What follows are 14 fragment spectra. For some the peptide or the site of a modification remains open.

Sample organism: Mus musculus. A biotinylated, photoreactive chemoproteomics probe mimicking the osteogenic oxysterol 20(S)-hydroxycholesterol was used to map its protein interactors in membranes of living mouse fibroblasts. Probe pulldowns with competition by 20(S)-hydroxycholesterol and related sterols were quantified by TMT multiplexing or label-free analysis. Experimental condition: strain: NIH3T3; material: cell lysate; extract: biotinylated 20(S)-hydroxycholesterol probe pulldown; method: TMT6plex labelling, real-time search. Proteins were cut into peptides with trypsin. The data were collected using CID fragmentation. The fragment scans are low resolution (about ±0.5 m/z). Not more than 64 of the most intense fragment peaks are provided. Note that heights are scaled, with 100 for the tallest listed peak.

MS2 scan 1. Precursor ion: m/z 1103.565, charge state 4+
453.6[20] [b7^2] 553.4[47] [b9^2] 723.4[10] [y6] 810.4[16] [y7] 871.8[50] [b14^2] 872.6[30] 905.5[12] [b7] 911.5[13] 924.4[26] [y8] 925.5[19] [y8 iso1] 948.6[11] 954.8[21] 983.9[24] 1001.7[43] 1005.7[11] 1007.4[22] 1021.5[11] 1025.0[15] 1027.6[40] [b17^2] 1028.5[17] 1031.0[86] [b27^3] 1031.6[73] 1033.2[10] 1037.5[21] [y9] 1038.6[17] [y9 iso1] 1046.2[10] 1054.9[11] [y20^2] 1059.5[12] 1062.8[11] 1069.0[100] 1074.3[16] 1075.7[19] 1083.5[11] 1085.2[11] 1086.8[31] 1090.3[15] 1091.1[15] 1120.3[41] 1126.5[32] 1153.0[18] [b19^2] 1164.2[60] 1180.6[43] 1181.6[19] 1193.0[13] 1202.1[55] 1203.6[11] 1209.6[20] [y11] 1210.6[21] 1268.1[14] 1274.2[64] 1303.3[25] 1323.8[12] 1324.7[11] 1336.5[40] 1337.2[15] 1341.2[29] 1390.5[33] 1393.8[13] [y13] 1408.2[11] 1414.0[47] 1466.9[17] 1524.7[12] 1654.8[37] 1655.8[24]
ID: [TMT6plex]-AALPSHVVTM[Oxidation]LDNFPTNLHPMSQLSAAITALNSESNFAR
Posterior probability: 80%
Could also be: [TMT6plex]-AALPSHVVTMLDNFPTNLHPM[Oxidation]SQLSAAITALNSESNFAR, probability 10%

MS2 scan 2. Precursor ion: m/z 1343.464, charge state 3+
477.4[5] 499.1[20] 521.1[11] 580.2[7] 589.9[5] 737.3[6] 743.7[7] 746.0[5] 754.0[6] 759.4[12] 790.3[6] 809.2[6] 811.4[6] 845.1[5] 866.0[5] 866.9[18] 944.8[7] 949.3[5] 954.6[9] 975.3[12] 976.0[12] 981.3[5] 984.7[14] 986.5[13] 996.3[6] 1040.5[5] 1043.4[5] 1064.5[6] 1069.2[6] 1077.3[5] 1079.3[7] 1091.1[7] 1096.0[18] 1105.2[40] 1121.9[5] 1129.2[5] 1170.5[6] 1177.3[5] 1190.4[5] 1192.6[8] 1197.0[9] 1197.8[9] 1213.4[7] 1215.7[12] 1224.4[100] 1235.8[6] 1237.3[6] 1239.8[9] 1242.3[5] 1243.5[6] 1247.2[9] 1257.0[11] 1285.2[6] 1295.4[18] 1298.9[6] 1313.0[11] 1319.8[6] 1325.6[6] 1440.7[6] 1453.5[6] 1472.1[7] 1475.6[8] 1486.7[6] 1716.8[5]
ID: not identified

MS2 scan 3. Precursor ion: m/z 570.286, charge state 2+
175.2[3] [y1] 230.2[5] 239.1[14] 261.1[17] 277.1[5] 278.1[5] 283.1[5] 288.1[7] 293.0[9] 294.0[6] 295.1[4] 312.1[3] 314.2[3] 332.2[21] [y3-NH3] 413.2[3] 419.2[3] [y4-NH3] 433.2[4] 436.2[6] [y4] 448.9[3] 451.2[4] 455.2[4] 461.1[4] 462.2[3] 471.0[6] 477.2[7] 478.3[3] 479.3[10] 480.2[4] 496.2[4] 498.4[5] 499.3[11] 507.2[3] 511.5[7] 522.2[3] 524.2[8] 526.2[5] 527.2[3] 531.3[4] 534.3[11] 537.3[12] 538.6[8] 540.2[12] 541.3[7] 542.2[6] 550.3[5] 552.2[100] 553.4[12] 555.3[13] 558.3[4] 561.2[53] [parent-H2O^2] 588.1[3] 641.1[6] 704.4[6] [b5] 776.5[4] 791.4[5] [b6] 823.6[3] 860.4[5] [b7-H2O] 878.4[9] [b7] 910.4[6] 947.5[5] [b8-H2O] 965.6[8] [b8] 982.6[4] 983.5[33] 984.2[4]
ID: [TMT6plex]-SGSGWSSSR
Posterior probability: 90%
Could also be: nothing close

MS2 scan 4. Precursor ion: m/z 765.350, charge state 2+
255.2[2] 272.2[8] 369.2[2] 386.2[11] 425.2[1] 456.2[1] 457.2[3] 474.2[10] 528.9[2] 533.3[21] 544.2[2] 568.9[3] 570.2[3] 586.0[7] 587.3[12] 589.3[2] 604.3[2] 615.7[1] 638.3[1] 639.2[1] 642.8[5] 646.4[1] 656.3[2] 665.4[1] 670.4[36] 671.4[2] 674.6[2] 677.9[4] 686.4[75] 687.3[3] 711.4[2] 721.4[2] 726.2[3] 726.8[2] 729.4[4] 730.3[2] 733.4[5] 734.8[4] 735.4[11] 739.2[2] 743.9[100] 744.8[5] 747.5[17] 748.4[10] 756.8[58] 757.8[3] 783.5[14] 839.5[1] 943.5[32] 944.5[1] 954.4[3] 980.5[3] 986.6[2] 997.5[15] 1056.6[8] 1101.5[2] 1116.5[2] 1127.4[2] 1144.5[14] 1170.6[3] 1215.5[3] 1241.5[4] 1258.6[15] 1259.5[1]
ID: no peptide assigned

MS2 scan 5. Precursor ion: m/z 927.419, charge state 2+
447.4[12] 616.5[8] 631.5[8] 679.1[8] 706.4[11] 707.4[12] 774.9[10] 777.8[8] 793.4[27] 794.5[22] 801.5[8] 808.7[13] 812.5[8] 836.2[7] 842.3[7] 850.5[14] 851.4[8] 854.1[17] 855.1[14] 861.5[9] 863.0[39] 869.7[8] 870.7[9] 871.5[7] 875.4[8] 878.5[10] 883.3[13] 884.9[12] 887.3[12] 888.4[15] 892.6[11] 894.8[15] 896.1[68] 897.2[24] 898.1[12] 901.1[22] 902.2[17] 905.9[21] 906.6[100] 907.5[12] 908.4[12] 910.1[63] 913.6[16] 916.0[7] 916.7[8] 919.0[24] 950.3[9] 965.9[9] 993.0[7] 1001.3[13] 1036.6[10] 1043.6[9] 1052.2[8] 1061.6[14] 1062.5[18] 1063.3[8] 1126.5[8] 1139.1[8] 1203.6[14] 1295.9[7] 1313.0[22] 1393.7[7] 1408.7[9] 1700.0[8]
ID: unassigned

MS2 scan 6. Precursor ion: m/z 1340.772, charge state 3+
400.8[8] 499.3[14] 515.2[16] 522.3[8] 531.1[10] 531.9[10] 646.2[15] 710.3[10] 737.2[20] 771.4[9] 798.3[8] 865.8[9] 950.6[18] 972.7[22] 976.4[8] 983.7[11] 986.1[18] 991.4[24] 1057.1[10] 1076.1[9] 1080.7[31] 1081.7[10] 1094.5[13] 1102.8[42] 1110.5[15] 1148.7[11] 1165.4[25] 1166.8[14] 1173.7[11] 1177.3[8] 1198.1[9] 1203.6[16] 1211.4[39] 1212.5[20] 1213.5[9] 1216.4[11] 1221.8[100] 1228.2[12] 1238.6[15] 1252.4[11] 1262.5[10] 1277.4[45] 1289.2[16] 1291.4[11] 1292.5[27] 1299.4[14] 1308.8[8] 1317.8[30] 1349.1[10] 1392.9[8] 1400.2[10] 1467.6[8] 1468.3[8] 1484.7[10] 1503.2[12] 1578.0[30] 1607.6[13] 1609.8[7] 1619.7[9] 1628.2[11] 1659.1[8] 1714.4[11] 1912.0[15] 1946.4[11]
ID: unknown

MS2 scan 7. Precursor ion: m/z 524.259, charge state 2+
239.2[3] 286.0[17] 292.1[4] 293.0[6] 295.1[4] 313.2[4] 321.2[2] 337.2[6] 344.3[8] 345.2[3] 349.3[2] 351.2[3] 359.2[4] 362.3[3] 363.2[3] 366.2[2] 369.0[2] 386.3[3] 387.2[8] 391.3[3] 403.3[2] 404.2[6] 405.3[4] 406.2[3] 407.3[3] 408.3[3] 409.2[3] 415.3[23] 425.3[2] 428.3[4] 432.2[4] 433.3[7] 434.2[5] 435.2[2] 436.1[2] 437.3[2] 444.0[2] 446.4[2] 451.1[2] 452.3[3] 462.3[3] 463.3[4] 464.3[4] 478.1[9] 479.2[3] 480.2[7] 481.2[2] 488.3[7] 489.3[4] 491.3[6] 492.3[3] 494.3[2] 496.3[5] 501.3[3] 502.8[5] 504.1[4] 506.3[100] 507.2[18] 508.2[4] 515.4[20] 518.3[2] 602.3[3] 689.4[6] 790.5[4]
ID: unidentified

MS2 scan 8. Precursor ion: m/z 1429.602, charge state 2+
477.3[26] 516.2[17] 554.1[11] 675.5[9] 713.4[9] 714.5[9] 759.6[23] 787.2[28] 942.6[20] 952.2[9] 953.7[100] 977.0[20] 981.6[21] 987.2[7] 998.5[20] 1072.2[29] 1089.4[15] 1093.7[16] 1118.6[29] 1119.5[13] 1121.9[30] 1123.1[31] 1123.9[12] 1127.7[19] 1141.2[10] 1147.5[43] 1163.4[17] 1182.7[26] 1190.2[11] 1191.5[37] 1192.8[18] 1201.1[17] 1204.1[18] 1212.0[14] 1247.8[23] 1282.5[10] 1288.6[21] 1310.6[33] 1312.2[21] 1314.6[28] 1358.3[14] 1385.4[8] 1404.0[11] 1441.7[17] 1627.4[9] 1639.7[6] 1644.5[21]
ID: unassigned

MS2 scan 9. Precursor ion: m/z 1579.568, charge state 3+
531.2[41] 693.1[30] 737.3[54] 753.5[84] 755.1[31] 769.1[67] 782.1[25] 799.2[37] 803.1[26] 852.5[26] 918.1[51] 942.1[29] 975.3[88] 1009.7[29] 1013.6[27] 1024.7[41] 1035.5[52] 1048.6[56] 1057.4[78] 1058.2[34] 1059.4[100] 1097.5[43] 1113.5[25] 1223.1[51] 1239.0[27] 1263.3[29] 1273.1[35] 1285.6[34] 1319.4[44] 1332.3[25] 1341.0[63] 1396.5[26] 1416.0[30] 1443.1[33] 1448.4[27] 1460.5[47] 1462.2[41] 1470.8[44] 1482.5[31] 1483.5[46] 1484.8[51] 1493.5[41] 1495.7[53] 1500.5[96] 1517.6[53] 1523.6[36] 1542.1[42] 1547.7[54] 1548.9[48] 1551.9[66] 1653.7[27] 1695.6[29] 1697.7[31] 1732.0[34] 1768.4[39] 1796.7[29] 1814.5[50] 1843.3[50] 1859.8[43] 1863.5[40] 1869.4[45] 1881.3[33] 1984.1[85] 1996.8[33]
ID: no peptide assigned

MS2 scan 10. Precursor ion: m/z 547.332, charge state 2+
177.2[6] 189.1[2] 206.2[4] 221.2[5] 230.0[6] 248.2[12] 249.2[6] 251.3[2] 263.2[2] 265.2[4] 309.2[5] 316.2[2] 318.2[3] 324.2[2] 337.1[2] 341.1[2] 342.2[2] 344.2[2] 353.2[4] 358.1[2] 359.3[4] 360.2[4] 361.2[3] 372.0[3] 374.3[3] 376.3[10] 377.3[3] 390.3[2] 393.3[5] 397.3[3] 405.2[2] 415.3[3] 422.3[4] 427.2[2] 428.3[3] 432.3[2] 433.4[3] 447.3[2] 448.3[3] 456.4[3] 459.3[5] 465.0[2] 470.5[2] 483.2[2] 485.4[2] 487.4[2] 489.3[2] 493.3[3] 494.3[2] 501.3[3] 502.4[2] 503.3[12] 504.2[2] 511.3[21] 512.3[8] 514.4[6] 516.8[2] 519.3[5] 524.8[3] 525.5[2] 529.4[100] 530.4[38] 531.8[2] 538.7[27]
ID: unassigned

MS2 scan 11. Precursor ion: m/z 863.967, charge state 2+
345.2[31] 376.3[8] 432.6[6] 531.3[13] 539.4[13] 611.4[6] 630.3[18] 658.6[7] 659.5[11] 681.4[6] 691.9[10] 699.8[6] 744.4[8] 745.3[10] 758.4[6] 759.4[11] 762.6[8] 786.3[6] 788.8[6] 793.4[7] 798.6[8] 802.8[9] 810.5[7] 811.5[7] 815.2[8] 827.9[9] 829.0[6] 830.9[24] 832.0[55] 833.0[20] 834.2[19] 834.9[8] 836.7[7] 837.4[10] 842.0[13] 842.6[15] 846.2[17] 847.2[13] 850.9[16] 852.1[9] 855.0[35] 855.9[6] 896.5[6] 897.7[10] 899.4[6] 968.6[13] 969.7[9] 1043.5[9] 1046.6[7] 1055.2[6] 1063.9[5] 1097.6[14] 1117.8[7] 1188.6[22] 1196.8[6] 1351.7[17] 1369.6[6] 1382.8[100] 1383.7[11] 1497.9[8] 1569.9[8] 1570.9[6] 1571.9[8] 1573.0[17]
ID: unknown

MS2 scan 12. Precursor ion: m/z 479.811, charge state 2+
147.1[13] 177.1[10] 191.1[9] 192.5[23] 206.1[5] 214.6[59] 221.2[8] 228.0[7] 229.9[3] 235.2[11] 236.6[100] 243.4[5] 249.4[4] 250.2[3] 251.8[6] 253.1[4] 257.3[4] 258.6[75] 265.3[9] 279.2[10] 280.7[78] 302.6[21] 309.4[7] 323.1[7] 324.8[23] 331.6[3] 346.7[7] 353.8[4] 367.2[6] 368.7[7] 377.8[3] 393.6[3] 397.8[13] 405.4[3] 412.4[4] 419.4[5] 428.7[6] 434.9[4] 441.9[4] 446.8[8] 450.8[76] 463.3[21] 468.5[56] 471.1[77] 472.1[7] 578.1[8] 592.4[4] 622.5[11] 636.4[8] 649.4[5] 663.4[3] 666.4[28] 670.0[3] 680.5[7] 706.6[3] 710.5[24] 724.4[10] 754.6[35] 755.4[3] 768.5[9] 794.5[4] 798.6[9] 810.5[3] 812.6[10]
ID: none found

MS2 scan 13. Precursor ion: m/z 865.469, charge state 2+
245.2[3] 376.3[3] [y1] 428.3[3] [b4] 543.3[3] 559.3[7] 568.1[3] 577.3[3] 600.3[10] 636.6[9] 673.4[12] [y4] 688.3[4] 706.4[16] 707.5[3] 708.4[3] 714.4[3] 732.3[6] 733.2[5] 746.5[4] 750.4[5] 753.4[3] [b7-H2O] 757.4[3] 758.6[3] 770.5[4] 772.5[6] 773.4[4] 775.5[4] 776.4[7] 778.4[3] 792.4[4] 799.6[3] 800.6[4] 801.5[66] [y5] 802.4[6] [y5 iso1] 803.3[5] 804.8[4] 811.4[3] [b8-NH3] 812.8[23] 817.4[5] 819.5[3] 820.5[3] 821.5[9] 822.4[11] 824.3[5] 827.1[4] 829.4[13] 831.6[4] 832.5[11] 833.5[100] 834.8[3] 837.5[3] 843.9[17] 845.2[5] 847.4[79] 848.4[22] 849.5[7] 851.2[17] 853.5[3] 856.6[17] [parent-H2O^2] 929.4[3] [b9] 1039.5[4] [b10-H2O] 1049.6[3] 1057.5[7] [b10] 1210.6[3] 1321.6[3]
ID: [Acetyl]-SQAVQTNGTQPLSK[TMT6plex]
Posterior probability: 30%
Could also be: nothing close

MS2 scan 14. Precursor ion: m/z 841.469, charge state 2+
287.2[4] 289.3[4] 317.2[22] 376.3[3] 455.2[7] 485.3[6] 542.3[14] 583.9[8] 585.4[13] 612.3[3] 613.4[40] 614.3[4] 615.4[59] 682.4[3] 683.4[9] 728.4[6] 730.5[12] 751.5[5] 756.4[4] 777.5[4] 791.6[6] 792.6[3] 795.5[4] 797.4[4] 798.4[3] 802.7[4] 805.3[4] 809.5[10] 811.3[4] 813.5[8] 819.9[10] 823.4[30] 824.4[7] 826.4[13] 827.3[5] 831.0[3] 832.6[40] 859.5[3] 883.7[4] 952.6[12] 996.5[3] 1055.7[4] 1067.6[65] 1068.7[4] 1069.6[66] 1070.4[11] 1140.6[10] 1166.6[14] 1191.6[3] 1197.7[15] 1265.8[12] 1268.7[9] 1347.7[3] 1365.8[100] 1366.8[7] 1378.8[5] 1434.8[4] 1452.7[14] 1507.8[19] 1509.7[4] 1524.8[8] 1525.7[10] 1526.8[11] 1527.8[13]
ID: none found